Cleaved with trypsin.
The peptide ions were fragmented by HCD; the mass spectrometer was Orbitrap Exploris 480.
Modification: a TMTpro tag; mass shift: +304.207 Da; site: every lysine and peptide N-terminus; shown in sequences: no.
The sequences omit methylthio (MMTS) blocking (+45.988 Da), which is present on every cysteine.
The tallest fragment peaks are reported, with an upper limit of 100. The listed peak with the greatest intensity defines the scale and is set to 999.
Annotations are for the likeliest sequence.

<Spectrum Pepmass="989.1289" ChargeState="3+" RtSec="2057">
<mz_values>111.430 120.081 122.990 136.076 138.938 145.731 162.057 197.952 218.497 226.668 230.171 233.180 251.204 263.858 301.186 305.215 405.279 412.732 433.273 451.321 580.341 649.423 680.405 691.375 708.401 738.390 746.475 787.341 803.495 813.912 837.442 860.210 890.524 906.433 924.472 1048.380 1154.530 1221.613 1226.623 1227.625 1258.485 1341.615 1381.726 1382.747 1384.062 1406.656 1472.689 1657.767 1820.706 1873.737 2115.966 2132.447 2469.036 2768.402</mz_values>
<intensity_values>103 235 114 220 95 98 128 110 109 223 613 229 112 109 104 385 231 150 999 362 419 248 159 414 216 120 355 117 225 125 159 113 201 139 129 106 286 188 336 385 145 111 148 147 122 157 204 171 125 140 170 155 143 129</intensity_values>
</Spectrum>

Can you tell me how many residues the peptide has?
21 amino acid residues.

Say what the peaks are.
* 433.27 = b1
* 580.34 = b2
* 691.38 = y10++
* 305.22 = cleaved tag
* 451.32 = y1
* 746.48 = y4
* 1154.53 = b7
* 649.42 = y3
* 120.08 = immonium F
* 405.28 = a1
* 803.50 = y5
* 136.08 = immonium Y
* 708.40 = b3
* 890.52 = y6
* 680.41 = a3
* 837.44 = b4
* 1381.73 = y10
* 906.43 = y14++
* 924.47 = b5

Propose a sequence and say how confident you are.
QFQESDDADEDYGRDSGPPTK [confident]

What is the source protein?
Nuclear ubiquitous casein and cyclin-dependent kinase substrate 1 (NUCKS1, Q9H1E3), residues 15 to 35.